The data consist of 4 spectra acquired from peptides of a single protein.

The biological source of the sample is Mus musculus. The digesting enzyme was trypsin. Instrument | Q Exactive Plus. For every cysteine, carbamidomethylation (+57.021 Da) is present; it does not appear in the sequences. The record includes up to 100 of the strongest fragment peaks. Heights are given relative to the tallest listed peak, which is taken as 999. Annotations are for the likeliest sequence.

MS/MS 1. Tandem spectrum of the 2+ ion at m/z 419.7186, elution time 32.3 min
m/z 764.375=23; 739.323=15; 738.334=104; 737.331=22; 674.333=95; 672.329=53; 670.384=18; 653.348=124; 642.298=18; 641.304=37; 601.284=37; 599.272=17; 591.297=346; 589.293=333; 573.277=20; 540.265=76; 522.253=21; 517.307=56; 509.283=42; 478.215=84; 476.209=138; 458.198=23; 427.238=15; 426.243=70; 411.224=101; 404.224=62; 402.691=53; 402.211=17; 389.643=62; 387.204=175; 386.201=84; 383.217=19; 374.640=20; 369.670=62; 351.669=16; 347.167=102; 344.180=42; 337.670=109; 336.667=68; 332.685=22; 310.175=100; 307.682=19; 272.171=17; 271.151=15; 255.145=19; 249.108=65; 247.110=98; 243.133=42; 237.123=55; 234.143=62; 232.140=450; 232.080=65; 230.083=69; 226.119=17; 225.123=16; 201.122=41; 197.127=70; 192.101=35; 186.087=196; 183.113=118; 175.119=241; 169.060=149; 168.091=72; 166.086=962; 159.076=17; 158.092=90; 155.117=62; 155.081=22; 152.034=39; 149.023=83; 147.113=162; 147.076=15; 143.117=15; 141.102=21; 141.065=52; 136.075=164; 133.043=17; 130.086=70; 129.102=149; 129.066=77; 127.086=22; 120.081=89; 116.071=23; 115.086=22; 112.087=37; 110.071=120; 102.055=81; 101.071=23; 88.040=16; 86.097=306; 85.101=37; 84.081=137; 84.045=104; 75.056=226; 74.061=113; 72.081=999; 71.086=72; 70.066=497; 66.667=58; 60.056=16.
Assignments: 74.061 (immonium T) | 84.045 (immonium E-H2O) | 84.081 (immonium K-NH3) | 86.097 (immonium L/I) | 101.071 (immonium Q) | 102.055 (immonium E) | 129.102 (y1-H2O) | 130.086 (y1-NH3) | 136.075 (immonium Y) | 147.113 (y1) | 158.092 (a2) | 169.060 (b2-NH3) | 186.087 (b2) | 310.175 (y2) | 411.224 (y3) | 522.253 (y4-H2O) | 540.265 (y4) | 653.348 (y5) | 764.375 (y6-NH3)
Proposed peptide: GQLETYK
Probability: 0.98
Alternatives: none

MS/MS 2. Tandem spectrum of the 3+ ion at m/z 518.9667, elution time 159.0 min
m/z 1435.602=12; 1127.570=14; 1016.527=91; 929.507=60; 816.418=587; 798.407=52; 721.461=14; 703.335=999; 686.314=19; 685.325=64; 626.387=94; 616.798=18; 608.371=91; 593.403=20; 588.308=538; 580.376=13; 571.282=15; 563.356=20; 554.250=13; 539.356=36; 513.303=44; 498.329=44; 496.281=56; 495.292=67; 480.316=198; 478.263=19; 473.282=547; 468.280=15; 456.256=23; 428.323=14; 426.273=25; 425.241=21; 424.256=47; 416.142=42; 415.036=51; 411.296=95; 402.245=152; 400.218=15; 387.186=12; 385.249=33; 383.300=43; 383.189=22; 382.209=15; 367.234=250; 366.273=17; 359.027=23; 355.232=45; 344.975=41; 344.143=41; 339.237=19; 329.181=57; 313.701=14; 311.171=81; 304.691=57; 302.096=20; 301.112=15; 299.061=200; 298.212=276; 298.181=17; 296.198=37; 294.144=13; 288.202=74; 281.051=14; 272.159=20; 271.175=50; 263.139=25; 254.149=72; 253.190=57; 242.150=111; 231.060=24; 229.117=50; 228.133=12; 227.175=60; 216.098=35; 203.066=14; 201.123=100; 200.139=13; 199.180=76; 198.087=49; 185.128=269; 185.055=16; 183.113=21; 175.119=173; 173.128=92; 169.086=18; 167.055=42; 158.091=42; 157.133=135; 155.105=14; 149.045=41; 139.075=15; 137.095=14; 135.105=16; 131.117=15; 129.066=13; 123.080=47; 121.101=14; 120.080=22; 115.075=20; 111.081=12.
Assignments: 157.133 (a2) | 158.091 (y1-NH3) | 173.128 (internal SL-CO) | 175.119 (y1) | 183.113 (internal SL-H2O) | 185.128 (b2) | 198.087 (internal QS-H2O) | 199.180 (internal LL-CO) | 200.139 (internal NL-CO) | 201.123 (internal SL) | 203.066 (internal DD-CO) | 216.098 (internal QS) | 227.175 (internal LL) | 228.133 (internal NL) | 229.117 (internal LD) | 231.060 (internal DD) | 242.150 (internal LQ) | 271.175 (y2-NH3) | 288.202 (y2) | 298.212 (b3) | 301.112 (internal DAN) | 302.096 (internal DDA) | 311.171 (internal LQS-H2O) | 329.181 (internal LQS) | 344.143 (internal LDD) | 355.232 (internal LLQ) | 383.300 (a4) | 402.245 (y3) | 411.296 (b4) | 416.142 (internal DDAN) | 426.273 (internal ALLQ) | 456.256 (y4-NH3) | 473.282 (y4) | 539.356 (b5) | 571.282 (y5-NH3) | 588.308 (y5) | 608.371 (b6-H2O) | 626.387 (b6) | 685.325 (y6-H2O) | 686.314 (y6-NH3) | 703.335 (y6) | 721.461 (b7-H2O) | 798.407 (y7-H2O) | 816.418 (y7) | 929.507 (y8) | 1016.527 (y9) | 1127.570 (y10-NH3)
Proposed peptide: IALLQSLLDDANLR
Probability: 0.99
Alternatives: none

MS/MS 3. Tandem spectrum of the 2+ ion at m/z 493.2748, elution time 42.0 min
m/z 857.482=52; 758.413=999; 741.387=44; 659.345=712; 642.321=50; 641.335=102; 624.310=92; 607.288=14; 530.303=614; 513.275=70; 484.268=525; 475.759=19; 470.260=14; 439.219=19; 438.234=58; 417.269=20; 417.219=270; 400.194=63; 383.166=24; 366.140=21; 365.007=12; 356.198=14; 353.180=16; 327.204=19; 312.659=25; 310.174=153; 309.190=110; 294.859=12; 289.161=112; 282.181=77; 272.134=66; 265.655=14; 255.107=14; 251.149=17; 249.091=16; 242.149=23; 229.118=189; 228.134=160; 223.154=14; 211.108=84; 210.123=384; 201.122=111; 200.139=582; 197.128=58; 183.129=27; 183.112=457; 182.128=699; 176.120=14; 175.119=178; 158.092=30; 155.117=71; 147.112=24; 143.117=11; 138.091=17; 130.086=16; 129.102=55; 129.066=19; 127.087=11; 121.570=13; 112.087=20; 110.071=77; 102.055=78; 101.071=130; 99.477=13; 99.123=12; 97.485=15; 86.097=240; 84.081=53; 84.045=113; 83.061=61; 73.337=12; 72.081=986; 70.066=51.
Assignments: 72.081 (immonium V) | 84.045 (immonium E-H2O) | 86.097 (immonium L/I) | 101.071 (a1) | 102.055 (immonium E) | 112.087 (immonium R-NH3) | 158.092 (y1-NH3) | 175.119 (y1) | 176.120 (y1 isotope) | 200.139 (a2) | 201.122 (internal VE-CO) | 210.123 (b2-H2O) | 211.108 (b2-NH3) | 228.134 (b2) | 229.118 (internal VE) | 242.149 (internal LQ) | 265.655 (y4 2+) | 272.134 (y2-NH3) | 289.161 (y2) | 309.190 (b3-H2O) | 310.174 (b3-NH3) | 327.204 (b3) | 400.194 (y3-NH3) | 417.219 (y3) | 438.234 (b4-H2O) | 439.219 (b4-NH3) | 470.260 (internal VELQ) | 484.268 (precursor-H2O 2+) | 513.275 (y4-NH3) | 530.303 (y4) | 641.335 (y5-H2O) | 642.321 (y5-NH3) | 659.345 (y5) | 741.387 (y6-NH3) | 758.413 (y6) | 857.482 (y7)
Proposed peptide: QVVELQNR
Probability: 0.99
Alternatives: none

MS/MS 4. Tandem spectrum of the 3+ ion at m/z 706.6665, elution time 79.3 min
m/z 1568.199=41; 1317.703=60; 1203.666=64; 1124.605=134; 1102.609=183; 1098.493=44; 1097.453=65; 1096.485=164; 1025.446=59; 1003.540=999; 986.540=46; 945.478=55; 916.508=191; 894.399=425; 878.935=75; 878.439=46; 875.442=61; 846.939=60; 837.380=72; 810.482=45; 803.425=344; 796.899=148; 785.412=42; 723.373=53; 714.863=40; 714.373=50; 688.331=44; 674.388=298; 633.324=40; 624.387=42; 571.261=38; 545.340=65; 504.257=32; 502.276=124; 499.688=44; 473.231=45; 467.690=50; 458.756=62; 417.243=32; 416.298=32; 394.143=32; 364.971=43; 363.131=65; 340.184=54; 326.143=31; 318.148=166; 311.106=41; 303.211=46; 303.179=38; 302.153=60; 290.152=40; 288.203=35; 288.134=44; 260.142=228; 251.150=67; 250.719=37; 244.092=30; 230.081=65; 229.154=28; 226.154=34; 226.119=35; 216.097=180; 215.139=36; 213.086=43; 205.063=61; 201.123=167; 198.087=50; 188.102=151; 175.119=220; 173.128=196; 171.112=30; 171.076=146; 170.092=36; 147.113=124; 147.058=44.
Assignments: 147.113 (y1) | 173.128 (internal TV-CO) | 188.102 (a2) | 198.087 (b2-H2O) | 201.123 (internal TV) | 216.097 (b2) | 303.211 (y2) | 311.106 (internal M(+15.99)Y) | 363.131 (b3) | 416.298 (y3) | 458.756 (y7 2+) | 502.276 (y8 2+) | 545.340 (y4) | 674.388 (y5) | 714.373 (y12-H2O 2+) | 714.863 (y12-NH3 2+) | 723.373 (y12 2+) | 785.412 (y6-H2O) | 796.899 (y13 2+) | 803.425 (y6) | 878.439 (y14 2+) | 878.935 (y14 2+ isotope) | 916.508 (y7) | 1003.540 (y8) | 1097.453 (b9-H2O) | 1102.609 (y9) | 1203.666 (y10) | 1317.703 (y11)
Proposed peptide: NTM(+15.99)YM(+15.99)QNTVSLEEELRK
Probability: 0.99
Alternatives: none

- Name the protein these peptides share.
  Protein Hook homolog 3 (Hook3, Q8BUK6).

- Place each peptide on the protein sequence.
  NTMYMQNTVSLEEELRK (344-360), GQLETYK (366-372), QVVELQNR (374-381), IALLQSLLDDANLR (489-502).

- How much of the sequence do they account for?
  The sequence coverage is 46 of 718 residues, equal to 6%.